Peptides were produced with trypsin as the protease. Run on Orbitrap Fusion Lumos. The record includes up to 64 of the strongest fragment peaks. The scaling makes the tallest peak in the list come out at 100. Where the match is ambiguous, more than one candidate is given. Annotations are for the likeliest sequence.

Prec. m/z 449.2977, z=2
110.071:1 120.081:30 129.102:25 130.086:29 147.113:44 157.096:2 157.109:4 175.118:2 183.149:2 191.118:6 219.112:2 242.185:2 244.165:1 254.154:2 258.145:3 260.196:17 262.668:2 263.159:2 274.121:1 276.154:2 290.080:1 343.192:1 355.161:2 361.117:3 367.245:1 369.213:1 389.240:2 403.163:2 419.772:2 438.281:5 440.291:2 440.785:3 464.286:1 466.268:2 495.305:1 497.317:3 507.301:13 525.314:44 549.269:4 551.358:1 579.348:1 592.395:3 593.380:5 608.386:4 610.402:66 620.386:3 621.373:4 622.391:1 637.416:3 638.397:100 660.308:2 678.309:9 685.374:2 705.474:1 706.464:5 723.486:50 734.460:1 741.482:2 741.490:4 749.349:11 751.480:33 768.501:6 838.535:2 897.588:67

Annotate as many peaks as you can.
y(1) (147.11), y(2) (260.20), y(7) (741.49), b(3) (367.25), b(4) (438.28), b(5) (525.31), b(5) 2+ (263.16), b(6) (638.40), b(7) (751.48), y(1)-H2O (129.10), y(1)-NH3 (130.09), y(2)-H2O (242.19), b(5)-H2O (507.30), b(5)-H2O 2+ (254.15), b(6)-H2O (620.39), b(6)-NH3 (621.37), b(7)-NH3 (734.46), a(5) (497.32), a(6) (610.40), a(7) (723.49), parent-H2O 2+ (440.29), parent-NH3 2+ (440.79), parent (897.59), PLAS internal (369.21)

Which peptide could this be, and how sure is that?
RPLASIIK (99%)